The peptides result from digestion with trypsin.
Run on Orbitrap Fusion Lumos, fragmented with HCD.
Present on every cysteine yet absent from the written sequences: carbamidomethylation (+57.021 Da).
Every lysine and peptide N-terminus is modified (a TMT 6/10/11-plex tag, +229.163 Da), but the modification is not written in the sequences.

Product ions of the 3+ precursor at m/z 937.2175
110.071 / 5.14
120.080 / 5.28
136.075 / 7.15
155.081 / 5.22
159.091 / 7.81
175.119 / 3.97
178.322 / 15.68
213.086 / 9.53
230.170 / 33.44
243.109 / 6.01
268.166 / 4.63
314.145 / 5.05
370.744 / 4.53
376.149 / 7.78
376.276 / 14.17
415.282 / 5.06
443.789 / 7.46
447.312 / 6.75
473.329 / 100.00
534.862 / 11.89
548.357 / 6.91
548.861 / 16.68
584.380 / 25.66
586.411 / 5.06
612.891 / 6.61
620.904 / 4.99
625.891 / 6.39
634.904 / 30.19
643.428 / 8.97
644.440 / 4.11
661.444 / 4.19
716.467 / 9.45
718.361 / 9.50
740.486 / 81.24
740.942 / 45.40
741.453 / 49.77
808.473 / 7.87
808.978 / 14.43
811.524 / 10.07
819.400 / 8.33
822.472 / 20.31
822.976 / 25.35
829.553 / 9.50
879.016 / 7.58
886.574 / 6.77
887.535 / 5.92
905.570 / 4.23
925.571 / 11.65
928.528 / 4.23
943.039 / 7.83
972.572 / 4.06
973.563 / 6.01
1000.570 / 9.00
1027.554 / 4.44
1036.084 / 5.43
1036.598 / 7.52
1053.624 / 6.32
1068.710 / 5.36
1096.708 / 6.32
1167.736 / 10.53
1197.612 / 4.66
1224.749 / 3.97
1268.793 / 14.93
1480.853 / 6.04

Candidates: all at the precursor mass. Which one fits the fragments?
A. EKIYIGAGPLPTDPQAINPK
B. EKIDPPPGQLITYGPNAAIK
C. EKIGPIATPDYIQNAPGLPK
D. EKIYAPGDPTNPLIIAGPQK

Candidate C, EKIGPIATPDYIQNAPGLPK. Matched b and y ion counts: 5 for A, 4 for B, 25 for C and 6 for D.

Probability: 99%
Identified fragments:
136.08  imm Y
155.08  int GP
213.09  int PD
230.17  intact tag
243.11  int QN
268.17  int IGP
314.15  int QNA
370.74  y5 2+
376.15  int PDY
376.28  y1
415.28  b3 2+
443.79  b4 2+
473.33  y2
548.86  b6 2+
584.38  b7 2+
586.41  y3
625.89  b8-H2O 2+
634.90  b8 2+
643.43  y4
716.47  b2
740.49  y5
740.94  b10 2+
811.52  y6
822.47  b11 2+
822.98  b11 2+ isotope
829.55  b3
879.02  b12 2+
886.57  b4
925.57  y7
943.04  b13 2+
1036.60  y8-NH3
1053.62  y8
1068.71  a6
1096.71  b6
1167.74  b7
1268.79  b8
1480.85  b10